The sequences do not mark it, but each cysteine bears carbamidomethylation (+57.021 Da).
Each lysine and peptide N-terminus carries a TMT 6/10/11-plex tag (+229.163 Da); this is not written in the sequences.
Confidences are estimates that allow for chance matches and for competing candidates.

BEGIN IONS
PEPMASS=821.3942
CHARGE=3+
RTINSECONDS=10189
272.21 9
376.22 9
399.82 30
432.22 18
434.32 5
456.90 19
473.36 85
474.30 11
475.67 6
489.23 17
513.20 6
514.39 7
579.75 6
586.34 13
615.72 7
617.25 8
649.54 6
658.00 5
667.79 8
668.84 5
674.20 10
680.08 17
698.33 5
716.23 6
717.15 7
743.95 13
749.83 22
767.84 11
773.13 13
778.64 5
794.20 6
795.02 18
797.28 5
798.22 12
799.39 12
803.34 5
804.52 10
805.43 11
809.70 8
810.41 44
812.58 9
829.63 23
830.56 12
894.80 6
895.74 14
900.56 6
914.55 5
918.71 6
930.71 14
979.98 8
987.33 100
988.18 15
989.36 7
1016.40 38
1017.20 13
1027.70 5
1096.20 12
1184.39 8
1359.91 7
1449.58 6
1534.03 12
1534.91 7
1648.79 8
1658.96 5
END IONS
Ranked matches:
  QVEPLCAMAEWLMGQGCPR	high, 90%
Chemical formula: C102[13C]4H169N28[15N]O30S4
Theoretical neutral mass: 2461.1578 Da
Error: +1.2 ppm
Intensity explained: 35%
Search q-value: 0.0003
Organism: Paratrimastix pyriformis
Neutral mass: 2461.161 Da
Assignments: y2 (272.21); y3 (432.22); y4 (489.23); y6 (674.20); y7 (805.43); b3 (586.34); b7 (1027.70); b10++ (680.08); b11++ (773.13); b12++ (829.63); b13++ (894.80); b15++ (987.33); b16++ (1016.40); b17++ (1096.20); y8-H2O (900.56); b14-H2O++ (914.55)

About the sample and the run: The analysed material came from Paratrimastix pyriformis. Proteins were proteolysed with trypsin. Mass spectrometer Orbitrap Fusion, fragmentation CID. MS2 resolution: low (0.5 m/z tolerance).